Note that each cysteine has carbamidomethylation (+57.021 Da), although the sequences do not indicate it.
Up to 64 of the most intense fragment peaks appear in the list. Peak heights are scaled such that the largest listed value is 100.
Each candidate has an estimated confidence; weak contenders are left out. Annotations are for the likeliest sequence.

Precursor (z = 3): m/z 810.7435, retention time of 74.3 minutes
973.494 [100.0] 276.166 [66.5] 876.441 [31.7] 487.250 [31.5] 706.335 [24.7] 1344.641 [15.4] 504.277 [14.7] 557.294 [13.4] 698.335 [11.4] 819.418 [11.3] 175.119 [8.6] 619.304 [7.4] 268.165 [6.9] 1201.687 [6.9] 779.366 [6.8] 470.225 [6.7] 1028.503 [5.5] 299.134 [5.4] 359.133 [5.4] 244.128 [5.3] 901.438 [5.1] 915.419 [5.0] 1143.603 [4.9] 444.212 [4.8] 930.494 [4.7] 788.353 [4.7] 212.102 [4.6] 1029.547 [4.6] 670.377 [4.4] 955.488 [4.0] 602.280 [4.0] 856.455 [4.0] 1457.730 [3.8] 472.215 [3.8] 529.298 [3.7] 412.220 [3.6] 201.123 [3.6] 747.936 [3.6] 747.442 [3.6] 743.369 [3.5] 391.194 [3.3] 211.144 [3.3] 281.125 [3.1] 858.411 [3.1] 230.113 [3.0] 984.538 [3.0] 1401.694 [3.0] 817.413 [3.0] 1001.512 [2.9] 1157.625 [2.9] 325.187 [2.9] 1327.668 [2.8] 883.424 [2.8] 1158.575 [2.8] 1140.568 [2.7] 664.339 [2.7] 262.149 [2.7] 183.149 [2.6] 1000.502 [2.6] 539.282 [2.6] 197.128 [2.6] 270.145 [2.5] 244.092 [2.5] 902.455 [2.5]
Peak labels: 175.119: y1, 183.149: int. IP-28, 201.123: int. SL, 211.144: int. IP, 212.102: b3-18, 230.113: b3, 244.128: y4-17(2+), 268.165: int. GIP, 276.166: y2, 299.134: b4-18, 325.187: int. GIPG, 359.133: int. GDW, 391.194: y3, 412.220: b5-18, 444.212: int. KEEG, 470.225: int. PGLSD, 487.250: b6, 504.277: y4, 602.280: b7, 619.304: y5, 706.335: y6, 788.353: b8, 819.418: y7, 876.441: y8, 883.424: b9-18, 901.438: b9, 955.488: y9-18, 973.494: y9, 1140.568: b11-18, 1143.603: y11, 1158.575: b11, 1344.641: b13, 1401.694: y13, 1457.730: b14
Likeliest peptide: AASSLGDWLKEEGIPGLSDIDTR (very strong, 99%)
Mods: none | Precursor error: +0.5 ppm | Explained intensity: 76% | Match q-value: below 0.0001 | From protein: Carbamoyl phosphate synthase arginine-specific large chain (PHATRDRAFT_24195, B7GEG8) | Organism: Phaeodactylum tricornutum | Residues the ladder does not order: A1-S3, S4-G6

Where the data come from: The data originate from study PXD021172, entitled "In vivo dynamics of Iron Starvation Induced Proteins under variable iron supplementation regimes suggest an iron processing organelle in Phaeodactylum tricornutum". Sample from Phaeodactylum tricornutum. Conditions of this sample: material: cells. For digestion, trypsin was used. MS/MS acquired on Q Exactive Plus.